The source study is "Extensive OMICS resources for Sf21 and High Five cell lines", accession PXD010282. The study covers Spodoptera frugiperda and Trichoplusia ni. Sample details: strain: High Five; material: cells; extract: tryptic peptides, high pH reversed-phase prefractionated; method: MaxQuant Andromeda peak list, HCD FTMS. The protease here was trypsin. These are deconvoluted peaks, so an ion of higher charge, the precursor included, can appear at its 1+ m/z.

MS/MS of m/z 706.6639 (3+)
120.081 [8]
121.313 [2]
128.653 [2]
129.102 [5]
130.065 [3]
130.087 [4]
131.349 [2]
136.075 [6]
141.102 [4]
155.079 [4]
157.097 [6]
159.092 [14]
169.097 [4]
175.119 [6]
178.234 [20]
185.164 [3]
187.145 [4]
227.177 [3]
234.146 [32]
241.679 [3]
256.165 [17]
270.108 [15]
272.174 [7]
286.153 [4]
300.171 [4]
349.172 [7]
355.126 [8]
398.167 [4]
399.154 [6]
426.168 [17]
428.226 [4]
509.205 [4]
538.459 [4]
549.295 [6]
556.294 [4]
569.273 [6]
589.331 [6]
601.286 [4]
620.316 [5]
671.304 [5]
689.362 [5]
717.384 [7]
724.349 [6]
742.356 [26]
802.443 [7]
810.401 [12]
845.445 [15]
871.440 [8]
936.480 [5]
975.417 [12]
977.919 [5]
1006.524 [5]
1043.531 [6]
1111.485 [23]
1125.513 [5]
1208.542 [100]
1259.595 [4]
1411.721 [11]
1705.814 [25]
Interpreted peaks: imm. F at 120.081; y1-H2O at 129.102; y1-NH3 at 130.087; int(AP-CO) at 141.102; imm. W at 159.092; int(AP) at 169.097; y2 at 234.146; int(PGD) at 270.108; a2 at 272.174; b2 at 300.171; y3 at 349.172; int(PGDE) at 399.154; b3 at 428.226; y5 at 549.295; b4 at 556.294; b5 at 671.304; y14++ at 724.349; b6 at 742.356; y7 at 810.401; y10 at 1111.485; y11 at 1208.542
First choice: LWQQDAPAPGDENFSLN[+0.9840]SK - 0.99
Modified residues: deamidation on N17; Monoisotopic mass: 2116.9702 Da; Matched intensity: 53%; Protein match: Serrate RNA effector molecule homolog (LOC113496972, A0A7E5VVN6); Residues: 570-588; Precursor neutral mass: 2116.970 Da; Order taken from the database: L1-W2, P7-A8, G10-E12, N13-F14, S15-L16, S18-K19